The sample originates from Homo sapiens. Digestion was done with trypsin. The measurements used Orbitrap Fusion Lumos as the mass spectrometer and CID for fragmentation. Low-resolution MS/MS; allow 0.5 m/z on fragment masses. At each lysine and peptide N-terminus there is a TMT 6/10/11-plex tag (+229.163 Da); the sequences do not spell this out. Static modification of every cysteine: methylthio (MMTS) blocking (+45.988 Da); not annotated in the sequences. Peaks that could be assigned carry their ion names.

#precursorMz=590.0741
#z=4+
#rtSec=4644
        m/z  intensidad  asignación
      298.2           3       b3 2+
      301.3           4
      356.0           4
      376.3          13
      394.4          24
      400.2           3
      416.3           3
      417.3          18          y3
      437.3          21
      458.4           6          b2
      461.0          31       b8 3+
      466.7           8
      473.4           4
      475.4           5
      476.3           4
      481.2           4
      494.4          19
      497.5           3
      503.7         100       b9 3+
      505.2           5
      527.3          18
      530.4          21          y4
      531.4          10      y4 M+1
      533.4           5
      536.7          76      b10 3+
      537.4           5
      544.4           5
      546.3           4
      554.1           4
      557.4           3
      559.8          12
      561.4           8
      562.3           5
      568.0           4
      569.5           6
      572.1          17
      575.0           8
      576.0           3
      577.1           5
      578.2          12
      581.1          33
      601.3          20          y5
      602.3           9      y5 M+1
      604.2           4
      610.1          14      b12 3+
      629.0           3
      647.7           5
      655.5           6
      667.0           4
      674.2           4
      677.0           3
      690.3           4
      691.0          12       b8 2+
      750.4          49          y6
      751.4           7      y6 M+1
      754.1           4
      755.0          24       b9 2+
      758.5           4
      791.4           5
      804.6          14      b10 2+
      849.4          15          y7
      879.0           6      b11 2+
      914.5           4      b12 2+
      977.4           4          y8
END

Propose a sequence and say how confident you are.
VEHLKDEAQVCAIIER
Match confidence: 99%
Close rivals: -